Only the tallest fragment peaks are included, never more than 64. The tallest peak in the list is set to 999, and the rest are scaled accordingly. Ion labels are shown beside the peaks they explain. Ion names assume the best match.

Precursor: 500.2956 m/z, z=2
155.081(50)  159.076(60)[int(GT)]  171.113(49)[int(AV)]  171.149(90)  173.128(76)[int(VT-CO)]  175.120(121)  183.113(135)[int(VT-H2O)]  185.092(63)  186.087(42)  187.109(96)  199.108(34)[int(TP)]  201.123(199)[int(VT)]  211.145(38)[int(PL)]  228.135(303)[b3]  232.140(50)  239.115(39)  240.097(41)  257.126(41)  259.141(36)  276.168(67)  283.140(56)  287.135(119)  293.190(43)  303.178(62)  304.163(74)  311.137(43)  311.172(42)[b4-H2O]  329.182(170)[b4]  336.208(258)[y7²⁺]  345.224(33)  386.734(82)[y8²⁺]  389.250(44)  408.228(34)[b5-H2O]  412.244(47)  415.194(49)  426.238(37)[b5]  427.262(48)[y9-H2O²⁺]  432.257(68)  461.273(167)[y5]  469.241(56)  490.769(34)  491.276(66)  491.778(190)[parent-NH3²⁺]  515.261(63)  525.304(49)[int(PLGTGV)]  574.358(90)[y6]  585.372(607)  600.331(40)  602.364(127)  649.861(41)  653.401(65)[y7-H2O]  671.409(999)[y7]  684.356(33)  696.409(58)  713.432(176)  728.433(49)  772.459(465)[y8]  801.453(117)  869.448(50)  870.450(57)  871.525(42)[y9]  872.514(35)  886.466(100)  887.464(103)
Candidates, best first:
* GAVTPLGTGVK	99%
Mods: none | Formula: C44H78N12O14 | Monoisotopic mass: 998.5760 Da | Precursor mass error: +0.6 ppm | Bonds covered: 5 of 10 | Protein: 3-oxoacyl-[acyl-carrier-protein] synthase 2 (fabF, O67612) | Position in protein: 11-21 | Taxon: Aquifex aeolicus | Order not shown by the fragments: G1-A2, G7-K11

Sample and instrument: This sample is of Aquifex aeolicus origin. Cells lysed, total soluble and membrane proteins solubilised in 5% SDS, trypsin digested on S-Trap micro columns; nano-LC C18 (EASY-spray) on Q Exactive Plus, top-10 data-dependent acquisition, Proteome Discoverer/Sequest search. The sample: strain: VF5; material: cells; medium: SME mineral medium with thiosulfate under H2/CO2; time: late exponential phase; extract: total protein extract (5% SDS), S-Trap digestion. The proteins were cleaved with trypsin. The fragmentation method was HCD.